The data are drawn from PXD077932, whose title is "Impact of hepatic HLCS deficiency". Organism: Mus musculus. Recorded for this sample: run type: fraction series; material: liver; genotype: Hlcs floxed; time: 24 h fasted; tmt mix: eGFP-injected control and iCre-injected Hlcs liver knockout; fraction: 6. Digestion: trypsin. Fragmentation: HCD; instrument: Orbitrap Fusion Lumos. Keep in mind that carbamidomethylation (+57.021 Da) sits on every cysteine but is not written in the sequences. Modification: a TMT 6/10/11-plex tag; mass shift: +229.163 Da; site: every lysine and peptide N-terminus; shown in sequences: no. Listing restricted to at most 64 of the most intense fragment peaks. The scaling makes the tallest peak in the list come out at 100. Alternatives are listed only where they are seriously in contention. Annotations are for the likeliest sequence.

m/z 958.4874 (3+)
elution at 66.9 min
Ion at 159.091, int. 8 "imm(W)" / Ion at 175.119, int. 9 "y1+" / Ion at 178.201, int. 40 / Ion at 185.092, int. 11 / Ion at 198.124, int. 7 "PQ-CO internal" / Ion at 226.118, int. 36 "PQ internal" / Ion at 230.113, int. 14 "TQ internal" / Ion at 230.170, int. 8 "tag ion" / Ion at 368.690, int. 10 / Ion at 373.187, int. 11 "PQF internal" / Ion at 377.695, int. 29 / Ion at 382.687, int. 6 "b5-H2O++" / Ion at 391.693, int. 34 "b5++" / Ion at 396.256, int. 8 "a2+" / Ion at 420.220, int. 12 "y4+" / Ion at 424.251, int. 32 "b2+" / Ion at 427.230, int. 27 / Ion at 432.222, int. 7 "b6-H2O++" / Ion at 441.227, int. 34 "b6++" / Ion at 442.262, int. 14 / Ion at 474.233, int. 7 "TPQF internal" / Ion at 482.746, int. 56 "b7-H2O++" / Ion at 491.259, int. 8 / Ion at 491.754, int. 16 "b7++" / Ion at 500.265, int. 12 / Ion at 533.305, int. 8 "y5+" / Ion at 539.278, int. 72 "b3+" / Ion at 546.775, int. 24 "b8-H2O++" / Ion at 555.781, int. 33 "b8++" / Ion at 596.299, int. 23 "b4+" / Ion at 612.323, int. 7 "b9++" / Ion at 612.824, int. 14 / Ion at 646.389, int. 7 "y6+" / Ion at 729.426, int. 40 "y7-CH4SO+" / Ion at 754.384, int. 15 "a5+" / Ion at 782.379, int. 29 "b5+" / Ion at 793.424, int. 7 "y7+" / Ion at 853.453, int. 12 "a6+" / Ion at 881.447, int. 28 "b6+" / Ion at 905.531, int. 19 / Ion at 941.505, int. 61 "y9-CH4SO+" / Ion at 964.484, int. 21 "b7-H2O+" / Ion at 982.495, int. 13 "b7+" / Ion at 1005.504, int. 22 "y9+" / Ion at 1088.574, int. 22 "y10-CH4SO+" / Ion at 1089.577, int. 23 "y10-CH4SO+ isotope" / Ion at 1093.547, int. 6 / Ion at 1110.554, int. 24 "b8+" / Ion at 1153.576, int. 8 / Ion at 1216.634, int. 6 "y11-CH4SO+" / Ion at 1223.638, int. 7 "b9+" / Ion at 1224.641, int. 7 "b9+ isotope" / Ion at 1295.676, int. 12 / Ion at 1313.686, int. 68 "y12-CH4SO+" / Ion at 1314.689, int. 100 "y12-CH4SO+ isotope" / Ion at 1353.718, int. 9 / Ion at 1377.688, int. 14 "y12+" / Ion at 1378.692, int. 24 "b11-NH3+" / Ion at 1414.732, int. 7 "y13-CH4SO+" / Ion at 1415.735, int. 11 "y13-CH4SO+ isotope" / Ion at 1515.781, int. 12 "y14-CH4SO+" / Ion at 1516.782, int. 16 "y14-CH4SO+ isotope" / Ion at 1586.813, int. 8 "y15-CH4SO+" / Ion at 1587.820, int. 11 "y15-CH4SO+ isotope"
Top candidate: GHN[+0.9840]GWVTQIATTPQFPDM[+15.9949]ILSASR
Assignment confidence: 99%
Modified residues: deamidation on N3 and oxidation on M18 | Mass error: +0.8 ppm | Explained intensity: 83% | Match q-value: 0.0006 | Species: Mus musculus | Measured neutral mass: 2872.440 Da | Order taken from the database: G1-H2, A10-T12, P13-F15, P16-D17, S21-S23